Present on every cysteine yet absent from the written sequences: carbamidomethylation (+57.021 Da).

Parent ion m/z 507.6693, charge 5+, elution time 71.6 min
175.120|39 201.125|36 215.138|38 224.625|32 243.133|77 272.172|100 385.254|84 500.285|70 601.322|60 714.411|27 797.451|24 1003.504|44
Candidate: IEFEKLDQITVEEVM(+15.99)LTDIPR (probable)
Formula: C112H184N26O38S
Calculated monoisotopic mass: 2533.2986 Da
Share of listed intensity explained: 95%
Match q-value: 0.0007
Residues the ladder does not order: I1-E2, F3-Q8, I9-M15
Peak identities: 175.120 [y1], 272.172 [y2], 385.254 [y3], 500.285 [y4], 601.322 [y5], 714.411 [y6], 243.133 [b2], 1003.504 [b8], 797.451 [y7-CH4SO], 215.138 [a2], 201.125 [int TV]

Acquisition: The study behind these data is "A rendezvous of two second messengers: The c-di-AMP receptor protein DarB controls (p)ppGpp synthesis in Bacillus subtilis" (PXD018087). Taxon: Bacillus subtilis subsp. subtilis str. 168. Recorded for this sample: strain: 168; material: affinity pull-down eluate; extract: SDS-PAGE gel band, in-gel trypsin digest. Protein digestion was performed with trypsin. The peptide ions were fragmented by HCD.